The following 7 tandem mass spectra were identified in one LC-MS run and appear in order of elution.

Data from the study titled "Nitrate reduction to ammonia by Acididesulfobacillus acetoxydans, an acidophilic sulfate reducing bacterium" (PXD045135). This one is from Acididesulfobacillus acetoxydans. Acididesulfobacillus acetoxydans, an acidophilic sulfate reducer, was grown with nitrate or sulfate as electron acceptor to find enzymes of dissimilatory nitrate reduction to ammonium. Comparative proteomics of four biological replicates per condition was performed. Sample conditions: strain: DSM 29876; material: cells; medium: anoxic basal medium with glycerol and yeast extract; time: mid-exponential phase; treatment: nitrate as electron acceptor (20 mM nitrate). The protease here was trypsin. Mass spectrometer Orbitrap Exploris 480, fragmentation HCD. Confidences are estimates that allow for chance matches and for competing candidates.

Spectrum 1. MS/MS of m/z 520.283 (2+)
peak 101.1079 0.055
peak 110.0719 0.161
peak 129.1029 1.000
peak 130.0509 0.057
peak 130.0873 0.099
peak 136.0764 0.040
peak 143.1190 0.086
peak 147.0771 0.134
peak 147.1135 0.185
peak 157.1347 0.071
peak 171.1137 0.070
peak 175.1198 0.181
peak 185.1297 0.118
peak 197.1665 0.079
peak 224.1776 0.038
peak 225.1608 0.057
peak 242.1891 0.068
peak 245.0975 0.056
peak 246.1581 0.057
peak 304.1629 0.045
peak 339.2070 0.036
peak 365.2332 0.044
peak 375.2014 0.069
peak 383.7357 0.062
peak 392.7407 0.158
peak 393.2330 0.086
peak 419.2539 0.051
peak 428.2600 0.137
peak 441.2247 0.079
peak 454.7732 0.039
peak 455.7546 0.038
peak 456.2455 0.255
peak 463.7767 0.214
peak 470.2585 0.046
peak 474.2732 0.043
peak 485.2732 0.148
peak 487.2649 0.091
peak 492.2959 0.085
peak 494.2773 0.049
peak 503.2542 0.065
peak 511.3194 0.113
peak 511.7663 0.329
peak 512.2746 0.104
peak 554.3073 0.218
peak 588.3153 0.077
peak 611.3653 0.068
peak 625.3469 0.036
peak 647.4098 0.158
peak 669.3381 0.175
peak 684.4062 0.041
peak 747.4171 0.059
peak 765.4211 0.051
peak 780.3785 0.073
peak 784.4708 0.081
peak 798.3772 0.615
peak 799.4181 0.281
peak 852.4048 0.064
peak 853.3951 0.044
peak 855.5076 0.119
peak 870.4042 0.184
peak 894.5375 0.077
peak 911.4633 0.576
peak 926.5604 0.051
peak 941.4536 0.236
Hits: {"KLEDLHER": "99%"}
Monoisotopic mass: 1038.5458 Da
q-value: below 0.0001
Source protein: Type II secretion system protein (DEACI_1533, A0A8S0X5F3)
Neutral mass: 1038.551 Da
Marked peaks:
m/z 798.3772: y6
m/z 911.4633: y7
m/z 511.7663: prec-NH3++
m/z 554.3073: y4
m/z 175.1198: y1
m/z 669.3381: y5
m/z 110.0719: H immonium
m/z 441.2247: y3
m/z 242.1891: b2
m/z 225.1608: b2-NH3
m/z 101.1079: a1
m/z 304.1629: y2
m/z 224.1776: b2-H2O

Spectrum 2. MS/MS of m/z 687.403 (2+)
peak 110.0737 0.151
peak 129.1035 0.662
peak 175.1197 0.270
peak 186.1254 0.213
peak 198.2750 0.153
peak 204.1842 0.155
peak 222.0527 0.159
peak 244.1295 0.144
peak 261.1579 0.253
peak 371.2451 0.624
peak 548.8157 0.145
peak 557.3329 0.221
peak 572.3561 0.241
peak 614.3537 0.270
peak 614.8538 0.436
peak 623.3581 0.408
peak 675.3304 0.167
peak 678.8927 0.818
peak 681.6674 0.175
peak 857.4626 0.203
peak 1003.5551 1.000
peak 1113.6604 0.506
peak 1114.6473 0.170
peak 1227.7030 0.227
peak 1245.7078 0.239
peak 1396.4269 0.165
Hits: {"KGGKPGKFELANK": "90%"}
Monoisotopic mass: 1372.7827 Da
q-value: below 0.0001
Source protein: Acetoacetate metabolism regulatory protein AtoC (DEACI_1947, A0A8S0X017)
Neutral mass: 1372.791 Da
Marked peaks:
m/z 1003.5551: y9
m/z 678.8927: prec-NH3++
m/z 129.1035: y1-H2O
m/z 371.2451: b4
m/z 1113.6604: b11
m/z 614.8538: y12-NH3++
m/z 623.3581: y12++
m/z 614.3537: b12++
m/z 261.1579: y2
m/z 1245.7078: y12
m/z 1227.7030: b12
m/z 557.3329: b11++
m/z 186.1254: b2
m/z 1114.6473: y10-NH3
m/z 548.8157: b11-NH3++
m/z 244.1295: y2-NH3

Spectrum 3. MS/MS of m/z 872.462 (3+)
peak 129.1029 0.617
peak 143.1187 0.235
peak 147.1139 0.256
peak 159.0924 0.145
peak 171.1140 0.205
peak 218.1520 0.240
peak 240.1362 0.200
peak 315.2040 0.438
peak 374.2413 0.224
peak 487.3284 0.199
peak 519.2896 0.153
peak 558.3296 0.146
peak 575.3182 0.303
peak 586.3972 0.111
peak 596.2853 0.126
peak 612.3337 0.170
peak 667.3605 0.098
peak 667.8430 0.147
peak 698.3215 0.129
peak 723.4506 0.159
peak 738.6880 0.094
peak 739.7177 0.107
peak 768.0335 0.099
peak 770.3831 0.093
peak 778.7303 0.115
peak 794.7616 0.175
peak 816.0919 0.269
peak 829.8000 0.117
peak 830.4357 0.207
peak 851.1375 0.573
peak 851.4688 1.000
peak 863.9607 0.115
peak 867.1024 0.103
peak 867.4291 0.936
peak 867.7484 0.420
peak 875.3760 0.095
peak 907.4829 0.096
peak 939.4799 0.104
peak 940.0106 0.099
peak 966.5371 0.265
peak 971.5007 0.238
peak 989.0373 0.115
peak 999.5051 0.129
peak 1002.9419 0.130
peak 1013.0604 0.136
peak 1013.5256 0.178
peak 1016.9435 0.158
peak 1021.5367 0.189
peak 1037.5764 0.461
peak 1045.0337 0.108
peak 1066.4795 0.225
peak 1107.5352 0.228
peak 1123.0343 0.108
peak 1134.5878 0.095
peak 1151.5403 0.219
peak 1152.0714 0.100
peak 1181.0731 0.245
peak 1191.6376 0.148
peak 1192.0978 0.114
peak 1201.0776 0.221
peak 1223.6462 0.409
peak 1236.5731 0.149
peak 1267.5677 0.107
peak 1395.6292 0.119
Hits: {"AVLDKM(+15.99)EAQLRPVETPM(+15.99)VPYPAK": "90%"}
Monoisotopic mass: 2614.3499 Da
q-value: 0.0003
Source protein: Uncharacterized protein (DEACI_1604, A0A8S0WXG5)
Neutral mass: 2614.364 Da
Marked peaks:
m/z 129.1029: y1-H2O
m/z 315.2040: y3
m/z 575.3182: y5
m/z 147.1139: y1
m/z 218.1520: y2
m/z 971.5007: b17++
m/z 143.1187: a2
m/z 171.1140: b2
m/z 1045.0337: y18++
Likely also present: EKFSEKNESGMQWADQHVIGVAK (3+, m/z 873.43): y4 374.2413, y5 487.3284, y6 586.3972, y9 966.5371, y10 1037.5764, b11 1267.5677, b12 1395.6292

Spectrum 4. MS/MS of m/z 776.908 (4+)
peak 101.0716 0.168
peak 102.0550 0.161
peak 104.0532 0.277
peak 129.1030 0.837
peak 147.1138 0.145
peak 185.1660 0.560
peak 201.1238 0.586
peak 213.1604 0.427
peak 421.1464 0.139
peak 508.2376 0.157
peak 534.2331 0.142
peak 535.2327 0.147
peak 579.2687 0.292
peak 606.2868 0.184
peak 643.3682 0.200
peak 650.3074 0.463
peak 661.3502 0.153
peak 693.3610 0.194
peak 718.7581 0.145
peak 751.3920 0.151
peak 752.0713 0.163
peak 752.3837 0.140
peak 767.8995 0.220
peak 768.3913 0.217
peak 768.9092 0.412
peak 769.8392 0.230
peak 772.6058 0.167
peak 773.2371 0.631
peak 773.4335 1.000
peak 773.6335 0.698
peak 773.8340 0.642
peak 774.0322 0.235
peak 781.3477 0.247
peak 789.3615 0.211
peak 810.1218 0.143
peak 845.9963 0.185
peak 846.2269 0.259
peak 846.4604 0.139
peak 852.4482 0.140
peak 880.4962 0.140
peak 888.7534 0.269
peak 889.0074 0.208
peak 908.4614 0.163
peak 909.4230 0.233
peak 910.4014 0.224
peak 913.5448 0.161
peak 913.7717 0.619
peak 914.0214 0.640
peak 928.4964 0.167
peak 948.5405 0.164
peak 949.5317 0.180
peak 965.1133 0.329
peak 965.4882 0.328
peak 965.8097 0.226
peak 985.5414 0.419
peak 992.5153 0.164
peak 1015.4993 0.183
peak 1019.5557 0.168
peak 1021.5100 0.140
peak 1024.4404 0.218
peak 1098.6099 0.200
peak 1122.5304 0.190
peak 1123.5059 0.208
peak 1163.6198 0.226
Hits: {"IVVAYDKTGKPITTHDLEVDGAMAAWM(+15.99)R": "90%"}
Monoisotopic mass: 3103.5471 Da
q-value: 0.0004
Source protein: Formate--tetrahydrofolate ligase (fhs, A0A8S0VVP6)
Neutral mass: 3103.603 Da
Marked peaks:
m/z 185.1660: a2
m/z 650.3074: y5
m/z 213.1604: b2
m/z 579.2687: y4
m/z 104.0532: M immonium
m/z 781.3477: y6
m/z 909.4230: y8
m/z 910.4014: y16++
m/z 1024.4404: y9
m/z 1123.5059: y10
m/z 643.3682: b12++
m/z 102.0550: E immonium
m/z 508.2376: y3
m/z 661.3502: b6

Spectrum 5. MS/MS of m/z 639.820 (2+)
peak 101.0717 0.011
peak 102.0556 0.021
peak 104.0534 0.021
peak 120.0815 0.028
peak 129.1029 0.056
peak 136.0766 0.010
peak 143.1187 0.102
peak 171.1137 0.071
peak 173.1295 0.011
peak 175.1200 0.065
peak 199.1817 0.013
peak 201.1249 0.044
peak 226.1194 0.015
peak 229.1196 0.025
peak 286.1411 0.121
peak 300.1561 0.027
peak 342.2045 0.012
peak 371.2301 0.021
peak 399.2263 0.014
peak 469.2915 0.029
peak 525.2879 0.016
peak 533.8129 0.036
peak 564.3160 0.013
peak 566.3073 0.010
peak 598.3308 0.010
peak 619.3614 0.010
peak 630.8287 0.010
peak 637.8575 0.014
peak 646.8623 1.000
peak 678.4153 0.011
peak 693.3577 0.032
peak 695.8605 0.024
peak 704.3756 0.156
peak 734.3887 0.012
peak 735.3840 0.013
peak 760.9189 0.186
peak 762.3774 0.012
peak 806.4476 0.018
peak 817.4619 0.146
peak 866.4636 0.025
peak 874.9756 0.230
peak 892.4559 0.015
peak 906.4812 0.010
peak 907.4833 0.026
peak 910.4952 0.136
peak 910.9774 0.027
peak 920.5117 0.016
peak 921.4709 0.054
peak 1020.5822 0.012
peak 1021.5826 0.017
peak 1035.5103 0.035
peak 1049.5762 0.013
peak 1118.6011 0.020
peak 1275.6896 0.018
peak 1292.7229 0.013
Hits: {"GSVNDLEEFLR": "90%"}
Monoisotopic mass: 1277.6252 Da
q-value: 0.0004
Source protein: L-seryl-tRNA(Sec) selenium transferase (selA, A0A8S0Y4G9)
Neutral mass: 1277.625 Da
Marked peaks:
m/z 175.1200: y1
m/z 921.4709: y7
m/z 1035.5103: y8
m/z 693.3577: y5
m/z 120.0815: F immonium
m/z 102.0556: E immonium
m/z 806.4476: y6
m/z 226.1194: b3-H2O
m/z 564.3160: y4

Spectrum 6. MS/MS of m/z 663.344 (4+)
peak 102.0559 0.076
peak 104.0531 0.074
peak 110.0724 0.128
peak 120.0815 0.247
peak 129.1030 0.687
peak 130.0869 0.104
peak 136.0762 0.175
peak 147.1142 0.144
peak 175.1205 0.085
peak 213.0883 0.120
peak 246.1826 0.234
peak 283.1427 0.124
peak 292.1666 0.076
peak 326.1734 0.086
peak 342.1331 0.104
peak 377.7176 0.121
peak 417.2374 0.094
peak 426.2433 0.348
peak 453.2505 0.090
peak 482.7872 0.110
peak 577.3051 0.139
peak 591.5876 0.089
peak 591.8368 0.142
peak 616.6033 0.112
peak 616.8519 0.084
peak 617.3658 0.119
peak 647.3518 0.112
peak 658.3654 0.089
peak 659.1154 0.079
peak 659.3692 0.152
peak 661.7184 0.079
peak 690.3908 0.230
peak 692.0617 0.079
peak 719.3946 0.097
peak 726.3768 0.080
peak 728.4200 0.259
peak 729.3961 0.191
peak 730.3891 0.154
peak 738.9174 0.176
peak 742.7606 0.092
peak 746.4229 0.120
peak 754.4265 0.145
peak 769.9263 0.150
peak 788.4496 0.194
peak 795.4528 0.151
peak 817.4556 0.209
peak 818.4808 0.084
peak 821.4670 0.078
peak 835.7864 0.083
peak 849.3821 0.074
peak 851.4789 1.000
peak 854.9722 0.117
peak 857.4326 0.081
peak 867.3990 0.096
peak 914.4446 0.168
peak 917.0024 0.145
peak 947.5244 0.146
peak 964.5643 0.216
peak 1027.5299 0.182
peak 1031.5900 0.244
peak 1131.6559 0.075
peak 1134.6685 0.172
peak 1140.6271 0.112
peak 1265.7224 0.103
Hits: {"YKPDEFSVNDPDLVTLAVSHYIK": "90%"}
Monoisotopic mass: 2649.3326 Da
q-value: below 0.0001
Source protein: Ferredoxin hydrogenase (DEACI_0833, A0A8S0WWC6)
Neutral mass: 2649.347 Da
Marked peaks:
m/z 129.1030: y1-H2O
m/z 728.4200: y13++
m/z 120.0815: F immonium
m/z 1031.5900: y9
m/z 817.4556: y7
m/z 729.3961: y6-NH3
m/z 136.0762: Y immonium
m/z 147.1142: y1
m/z 110.0724: H immonium
m/z 746.4229: y6
m/z 647.3518: y5
m/z 130.0869: y1-NH3
m/z 342.1331: internal-PDE
m/z 719.3946: y13-H2O++
m/z 867.3990: b7
m/z 326.1734: internal-PDL
m/z 102.0559: E immonium
m/z 292.1666: b2
m/z 849.3821: b7-H2O
Likely also present: STVHKDVTERLPLINEKLAMEVK (4+, m/z 663.38): y2 246.1826, y5 577.3051, y6 690.3908, y7 818.4808, y8 947.5244

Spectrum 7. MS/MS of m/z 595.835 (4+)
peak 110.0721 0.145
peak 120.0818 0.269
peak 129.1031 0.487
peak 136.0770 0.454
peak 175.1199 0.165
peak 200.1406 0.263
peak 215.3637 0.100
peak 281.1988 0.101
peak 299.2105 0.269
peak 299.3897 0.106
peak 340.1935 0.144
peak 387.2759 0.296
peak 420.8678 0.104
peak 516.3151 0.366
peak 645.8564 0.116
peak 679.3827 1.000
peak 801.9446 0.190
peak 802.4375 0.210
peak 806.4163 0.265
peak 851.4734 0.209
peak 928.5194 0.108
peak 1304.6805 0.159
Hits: {"AKVPLLDRGYLFGDGVYEVLR": "90%"}
Monoisotopic mass: 2379.2951 Da
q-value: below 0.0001
Source protein: D-alanine aminotransferase (DEACI_1381, A0A8S0VWN3)
Neutral mass: 2379.311 Da
Marked peaks:
m/z 679.3827: y5
m/z 136.0770: Y immonium
m/z 516.3151: y4
m/z 387.2759: y3
m/z 299.2105: b3
m/z 120.0818: F immonium
m/z 200.1406: b2
m/z 851.4734: b16++
m/z 801.9446: b15++
m/z 175.1199: y1
m/z 340.1935: y5++
m/z 281.1988: b3-H2O